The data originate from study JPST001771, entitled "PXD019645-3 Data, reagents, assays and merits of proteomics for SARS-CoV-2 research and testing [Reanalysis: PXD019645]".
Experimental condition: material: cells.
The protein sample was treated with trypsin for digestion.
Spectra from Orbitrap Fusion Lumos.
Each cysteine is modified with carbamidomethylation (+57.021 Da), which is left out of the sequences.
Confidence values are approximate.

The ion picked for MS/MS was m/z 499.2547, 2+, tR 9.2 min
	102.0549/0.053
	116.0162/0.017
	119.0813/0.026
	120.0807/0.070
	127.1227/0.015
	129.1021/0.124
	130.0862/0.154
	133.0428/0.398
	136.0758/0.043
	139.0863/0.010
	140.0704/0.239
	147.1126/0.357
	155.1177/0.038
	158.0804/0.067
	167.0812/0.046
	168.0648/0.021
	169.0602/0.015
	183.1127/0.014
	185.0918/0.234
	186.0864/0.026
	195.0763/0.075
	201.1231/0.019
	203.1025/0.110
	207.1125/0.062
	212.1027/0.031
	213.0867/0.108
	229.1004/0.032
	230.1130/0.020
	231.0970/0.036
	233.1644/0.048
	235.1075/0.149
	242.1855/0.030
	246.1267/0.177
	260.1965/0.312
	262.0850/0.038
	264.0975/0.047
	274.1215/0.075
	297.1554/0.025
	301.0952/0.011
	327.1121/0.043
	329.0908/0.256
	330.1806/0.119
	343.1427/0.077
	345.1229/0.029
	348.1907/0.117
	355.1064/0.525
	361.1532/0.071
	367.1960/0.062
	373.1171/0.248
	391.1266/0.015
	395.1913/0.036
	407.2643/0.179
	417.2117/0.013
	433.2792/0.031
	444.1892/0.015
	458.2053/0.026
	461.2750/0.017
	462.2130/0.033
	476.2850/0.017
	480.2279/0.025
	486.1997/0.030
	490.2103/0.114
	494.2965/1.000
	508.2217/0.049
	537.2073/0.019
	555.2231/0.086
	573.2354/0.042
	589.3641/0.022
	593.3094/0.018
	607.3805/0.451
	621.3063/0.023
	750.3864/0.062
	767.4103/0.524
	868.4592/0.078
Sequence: ETCISFIK (confidence 99%)
Explained intensity: 69%
Bond coverage: 7 of 7
Precursor neutral mass: 996.495 Da
Stretches of unproven order: none
Peak annotations: 102.0549 (a1), 120.0807 (Imm-F), 129.1021 (y1-H2O), 130.0862 (y1-NH3), 133.0428 (Imm-C(cam)), 147.1126 (y1), 183.1127 (int. IS-H2O), 201.1231 (int. IS), 203.1025 (a2), 207.1125 (int. SF-CO), 213.0867 (b2-H2O), 231.0970 (b2), 235.1075 (int. SF), 242.1855 (y2-H2O), 246.1267 (int. CI-CO), 260.1965 (y2), 262.0850 (int. TC), 274.1215 (int. CI), 330.1806 (int. ISF-H2O), 343.1427 (int. CIS-H2O), 348.1907 (int. ISF), 361.1532 (int. CIS), 373.1171 (b3-H2O), 391.1266 (b3), 407.2643 (y3), 461.2750 (int. ISFI), 476.2850 (y4-H2O), 486.1997 (b4-H2O), 494.2965 (y4), 508.2217 (int. CISF), 573.2354 (b5-H2O), 589.3641 (y5-H2O), 607.3805 (y5), 750.3864 (y6-NH3), 767.4103 (y6), 868.4592 (y7)